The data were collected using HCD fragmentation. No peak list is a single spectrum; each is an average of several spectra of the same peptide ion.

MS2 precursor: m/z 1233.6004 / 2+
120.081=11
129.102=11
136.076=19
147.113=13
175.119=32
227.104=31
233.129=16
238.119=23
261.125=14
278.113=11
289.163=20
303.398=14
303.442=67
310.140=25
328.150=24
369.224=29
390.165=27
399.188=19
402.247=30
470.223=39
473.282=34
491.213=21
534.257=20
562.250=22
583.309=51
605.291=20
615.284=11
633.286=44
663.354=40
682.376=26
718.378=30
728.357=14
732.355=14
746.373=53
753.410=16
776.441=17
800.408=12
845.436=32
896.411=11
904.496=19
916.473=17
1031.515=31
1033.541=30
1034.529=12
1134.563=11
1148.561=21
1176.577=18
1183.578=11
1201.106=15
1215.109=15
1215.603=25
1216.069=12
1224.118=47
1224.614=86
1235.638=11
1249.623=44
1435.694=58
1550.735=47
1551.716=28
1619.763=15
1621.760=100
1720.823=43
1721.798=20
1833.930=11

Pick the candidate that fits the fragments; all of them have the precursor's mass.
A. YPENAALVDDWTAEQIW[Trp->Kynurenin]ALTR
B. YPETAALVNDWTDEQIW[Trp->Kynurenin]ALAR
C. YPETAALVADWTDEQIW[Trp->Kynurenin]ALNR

Option: C; peptide: YPETAALVADWTDEQIW[Trp->Kynurenin]ALNR. In terms of matched b and y ions, the counts are 3 for A, 11 for B and 24 for C.

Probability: 0.99
Assignments:
136.076: Y immonium
175.119: y1
227.104: PE internal
233.129: a2
261.125: b2
289.163: y2
310.140: PET-H2O internal
328.150: PET internal
390.165: b3
399.188: PETA internal
402.247: y3
470.223: PETAA internal
473.282: y4
491.213: b4
534.257: a5
562.250: b5
583.309: PETAAL internal
605.291: a6
615.284: b6-H2O
633.286: b6
663.354: y5
718.378: a7
728.357: b7-H2O
746.373: b7
776.441: y6
845.436: b8
904.496: y7
916.473: b9
1031.515: b10
1033.541: y8
1034.529: y8 13C
1148.561: y9
1224.614: parent-H2O++
1249.623: y10
1435.694: y11
1550.735: y12
1551.716: y12 13C
1621.760: y13
1720.823: y14
1721.798: y14 13C
1833.930: y15